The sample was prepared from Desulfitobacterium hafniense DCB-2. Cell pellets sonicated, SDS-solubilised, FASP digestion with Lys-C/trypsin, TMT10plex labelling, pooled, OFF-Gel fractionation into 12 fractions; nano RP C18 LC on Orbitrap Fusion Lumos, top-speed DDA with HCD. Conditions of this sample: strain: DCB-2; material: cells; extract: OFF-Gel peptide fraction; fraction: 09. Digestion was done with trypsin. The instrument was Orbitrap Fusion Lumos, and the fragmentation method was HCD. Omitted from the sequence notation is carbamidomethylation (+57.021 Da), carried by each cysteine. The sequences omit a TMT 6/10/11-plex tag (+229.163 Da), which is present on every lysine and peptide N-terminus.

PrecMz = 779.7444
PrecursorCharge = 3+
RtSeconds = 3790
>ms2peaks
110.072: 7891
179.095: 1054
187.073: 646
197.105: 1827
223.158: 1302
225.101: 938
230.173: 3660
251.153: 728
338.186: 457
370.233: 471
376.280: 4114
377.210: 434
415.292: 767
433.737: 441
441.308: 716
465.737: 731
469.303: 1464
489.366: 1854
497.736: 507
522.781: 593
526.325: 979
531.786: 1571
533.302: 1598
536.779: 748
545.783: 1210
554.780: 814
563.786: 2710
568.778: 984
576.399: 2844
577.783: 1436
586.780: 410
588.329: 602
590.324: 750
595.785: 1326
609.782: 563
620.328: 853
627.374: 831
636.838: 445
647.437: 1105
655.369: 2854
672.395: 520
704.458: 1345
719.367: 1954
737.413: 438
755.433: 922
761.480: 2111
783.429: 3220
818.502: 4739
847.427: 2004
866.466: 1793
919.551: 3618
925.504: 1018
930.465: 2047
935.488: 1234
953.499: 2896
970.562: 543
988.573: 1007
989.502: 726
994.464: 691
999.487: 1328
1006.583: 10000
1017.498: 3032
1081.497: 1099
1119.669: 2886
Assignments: 110.072 (H immonium), 187.073 (int. GE), 197.105 (int. SH-CO), 223.158 (int. HI-CO), 225.101 (int. SH), 230.173 (intact tag), 251.153 (int. HI), 338.186 (int. SHI), 370.233 (b2-CH4SO), 376.280 (y1), 377.210 (b1), 469.303 (b3-CH4SO), 489.366 (y2), 526.325 (b4-CH4SO), 533.302 (b3), 576.399 (y3), 590.324 (b4), 609.782 (b9++), 647.437 (y4), 655.369 (b5-CH4SO), 704.458 (y5), 719.367 (b5), 761.480 (y6), 783.429 (b6-CH4SO), 818.502 (y7), 847.427 (b6), 919.551 (y8), 930.465 (b7-CH4SO), 988.573 (y9-H2O), 994.464 (b7), 1006.583 (y9), 1017.498 (b8-CH4SO), 1081.497 (b8), 1119.669 (y10)
Leading candidate: M[Oxidation]GVGEQM[Oxidation]SHISTGGGASLK (confidence 99%)
Formula: C91[13C]8H167N25[15N]2O33S2; Monoisotopic mass: 2336.1870 Da; Share of listed intensity explained: 72%; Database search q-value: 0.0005; Source protein: Phosphoglycerate kinase (pgk, B8FXW2); Location: 361-379; Species: Desulfitobacterium hafniense; Order taken from the database: G2-V3